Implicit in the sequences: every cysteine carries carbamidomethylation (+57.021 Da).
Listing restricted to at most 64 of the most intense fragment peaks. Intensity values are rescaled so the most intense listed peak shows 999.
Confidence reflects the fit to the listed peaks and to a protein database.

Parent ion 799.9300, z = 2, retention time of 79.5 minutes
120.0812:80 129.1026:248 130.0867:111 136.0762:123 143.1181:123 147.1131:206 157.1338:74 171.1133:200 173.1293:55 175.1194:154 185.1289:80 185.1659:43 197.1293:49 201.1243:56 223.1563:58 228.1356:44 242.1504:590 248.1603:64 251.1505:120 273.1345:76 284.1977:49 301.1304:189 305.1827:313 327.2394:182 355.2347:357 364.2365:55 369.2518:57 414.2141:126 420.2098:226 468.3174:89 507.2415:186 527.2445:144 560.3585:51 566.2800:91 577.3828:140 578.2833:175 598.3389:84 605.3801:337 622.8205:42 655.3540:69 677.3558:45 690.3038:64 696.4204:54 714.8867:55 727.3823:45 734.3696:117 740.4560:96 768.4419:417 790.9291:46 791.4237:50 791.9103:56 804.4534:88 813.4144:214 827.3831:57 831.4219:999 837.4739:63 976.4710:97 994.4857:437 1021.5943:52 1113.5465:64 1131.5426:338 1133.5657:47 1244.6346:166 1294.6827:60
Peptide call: AVAILHYPGVASN(+0.98)GTK 99%
PTMs: deamidation on N13; Formula: C72H115N19O22; Backbone bonds with an ion: 13 of 15; Source protein: Cbp/p300-interacting transactivator 1 (CITED1, Q99966); Species: Homo sapiens; Precursor neutral mass: 1597.845 Da; Residues whose order the peaks leave open: A1-V2, G9-V10
Labelled peaks:
y1-H2O: 129.1026
y1-NH3: 130.0867
imm. Y: 136.0762
a2: 143.1181
y1: 147.1131
int(AI-CO): 157.1338
b2: 171.1133
int(AI): 185.1289
int(LH-CO): 223.1563
int(GVA): 228.1356
b3: 242.1504
y2: 248.1603
int(LH): 251.1505
int(HY-CO): 273.1345
int(VAI): 284.1977
int(HY): 301.1304
y3: 305.1827
a4: 327.2394
b4: 355.2347
int(ILH): 364.2365
int(LHY): 414.2141
y4: 420.2098
b5: 468.3174
y5: 507.2415
int(PGVASN(+0.98)): 527.2445
y11 2+: 566.2800
a6: 577.3828
y6: 578.2833
b6: 605.3801
y12 2+: 622.8205
y8: 734.3696
b7: 768.4419
parent-H2O 2+: 790.9291
parent-NH3 2+: 791.4237
y9-H2O: 813.4144
y9: 831.4219
y10-H2O: 976.4710
y10: 994.4857
b10: 1021.5943
y11: 1131.5426
y12: 1244.6346
b13: 1294.6827

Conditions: Origin (species): Homo sapiens. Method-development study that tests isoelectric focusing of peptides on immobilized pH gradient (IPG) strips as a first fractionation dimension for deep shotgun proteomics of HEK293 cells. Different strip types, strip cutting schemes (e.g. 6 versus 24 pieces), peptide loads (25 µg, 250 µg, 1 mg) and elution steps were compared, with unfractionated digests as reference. Protease used: trypsin. Fragmentation technique: HCD.